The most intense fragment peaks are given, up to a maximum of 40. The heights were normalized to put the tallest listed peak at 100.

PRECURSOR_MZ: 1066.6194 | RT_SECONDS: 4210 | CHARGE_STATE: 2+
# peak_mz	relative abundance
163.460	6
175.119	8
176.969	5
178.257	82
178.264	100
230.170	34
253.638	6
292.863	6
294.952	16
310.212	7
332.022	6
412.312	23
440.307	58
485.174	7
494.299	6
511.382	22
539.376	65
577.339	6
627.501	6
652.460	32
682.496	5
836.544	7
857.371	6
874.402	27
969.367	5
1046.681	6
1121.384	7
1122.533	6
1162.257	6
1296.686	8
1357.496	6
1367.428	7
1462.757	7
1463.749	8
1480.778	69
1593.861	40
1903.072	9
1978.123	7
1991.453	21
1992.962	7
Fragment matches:
mz,ion
175.119,y1 +R
874.402,y8
1296.686,y12
1480.778,y14 +PS
1593.861,y15 +L
440.307,b2 +(tmt)-PL
539.376,b3 +V
652.460,b4 +L
836.544,b6 +PS
1046.681,b8 +PL
857.371,y8-NH3
1462.757,y14-H2O
1463.749,y14-NH3
412.312,a2
511.382,a3
310.212,internal VLP
494.299,internal PSPLV
230.170,tag ion
Peptide candidates:
  (tmt)-PLVLPSPLVIPGSNSQER - 0.90
PTMs: a TMT 6/10/11-plex tag on the N-terminus
Elemental formula: C93[13C]4H163N24[15N]O28
Calculated monoisotopic mass: 2131.2204 Da
Error: +1.8 ppm
Matched intensity: 57%
Precursor neutral mass: 2131.224 Da
Order taken from the database: P1-L2, P5-S6, P7-L8, V9-I10, P11-E17

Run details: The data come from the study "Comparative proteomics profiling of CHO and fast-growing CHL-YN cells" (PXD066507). Species: Cricetulus griseus. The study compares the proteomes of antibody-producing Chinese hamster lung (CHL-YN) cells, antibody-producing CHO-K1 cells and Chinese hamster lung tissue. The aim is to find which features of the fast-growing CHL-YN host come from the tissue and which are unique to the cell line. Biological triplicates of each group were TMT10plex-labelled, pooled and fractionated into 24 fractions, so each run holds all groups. Sample details: tmt channels: CHO-K1-IgG cells, CHL-YN-IgG cells, lung tissue (triplicates); fraction: 23. The digestion used trypsin. Fragmentation by HCD; spectra measured on Orbitrap Fusion Lumos.